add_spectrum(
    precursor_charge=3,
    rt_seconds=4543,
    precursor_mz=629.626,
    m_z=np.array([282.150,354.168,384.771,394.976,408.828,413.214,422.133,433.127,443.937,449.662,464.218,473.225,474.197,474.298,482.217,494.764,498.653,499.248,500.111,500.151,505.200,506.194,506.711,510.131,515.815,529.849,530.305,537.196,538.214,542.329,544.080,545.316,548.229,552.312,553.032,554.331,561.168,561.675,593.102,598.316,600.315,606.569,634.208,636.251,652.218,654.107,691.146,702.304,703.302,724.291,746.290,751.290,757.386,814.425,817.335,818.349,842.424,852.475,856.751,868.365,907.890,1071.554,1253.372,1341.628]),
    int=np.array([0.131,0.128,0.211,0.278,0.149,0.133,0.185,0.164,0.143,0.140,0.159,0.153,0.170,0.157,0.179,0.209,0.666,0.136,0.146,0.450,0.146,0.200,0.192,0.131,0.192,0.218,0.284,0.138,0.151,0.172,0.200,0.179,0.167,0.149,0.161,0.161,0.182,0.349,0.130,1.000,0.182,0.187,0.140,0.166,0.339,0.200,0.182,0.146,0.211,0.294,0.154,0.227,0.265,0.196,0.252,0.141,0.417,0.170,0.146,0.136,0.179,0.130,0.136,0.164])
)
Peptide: VVAVNDPFIDPEYM(ox)VY
Assignment confidence: 55%
Fragment ions: 598.316 = b6, 842.424 = b8, 817.335 = y6

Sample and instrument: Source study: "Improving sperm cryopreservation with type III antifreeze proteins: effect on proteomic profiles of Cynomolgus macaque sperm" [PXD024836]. Sample details: organism: Macaca fascicularis; material: sperm. Digestion of the proteins employed trypsin. Which instrument? timsTOF Pro.